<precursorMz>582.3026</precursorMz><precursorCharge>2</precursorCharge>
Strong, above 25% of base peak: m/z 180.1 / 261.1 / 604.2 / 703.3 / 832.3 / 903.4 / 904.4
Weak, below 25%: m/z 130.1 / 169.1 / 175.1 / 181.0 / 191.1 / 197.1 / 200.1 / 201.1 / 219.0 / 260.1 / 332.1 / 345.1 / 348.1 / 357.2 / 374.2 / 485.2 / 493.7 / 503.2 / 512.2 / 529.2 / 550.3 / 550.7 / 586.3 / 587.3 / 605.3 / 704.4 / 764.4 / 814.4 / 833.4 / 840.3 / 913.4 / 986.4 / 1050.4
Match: IM[Oxidation]AEVTENLK
ID confidence: 99%
Modifications: oxidation on M2 | Formula: C49H86N12O18S | Precursor mass error: +0.2 ppm | Matched intensity: 53% | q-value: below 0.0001 | Protein's organism: Trichodesmium erythraeum | Measured neutral mass: 1162.591 Da | Residues the ladder does not order: L9-K10
Ion assignments: 260.1 (y2), 261.1 (b2), 332.1 (b3), 357.2 (y3-NH3), 374.2 (y3), 485.2 (y4-H2O), 503.2 (y4), 586.3 (y5-H2O), 604.2 (y5), 605.3 (y5 isotope), 703.3 (y6), 704.4 (y6 isotope), 814.4 (y7-H2O), 832.3 (y7), 833.4 (y7 isotope), 903.4 (y8), 1050.4 (y9)

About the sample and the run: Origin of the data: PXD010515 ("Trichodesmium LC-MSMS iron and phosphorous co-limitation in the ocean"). The biological source of the sample is Trichodesmium erythraeum IMS101. Recorded for this sample: strain: IMS101. Protease: trypsin. Acquired on Orbitrap Fusion. Fragments were measured at unit resolution, so match them within 0.5 m/z.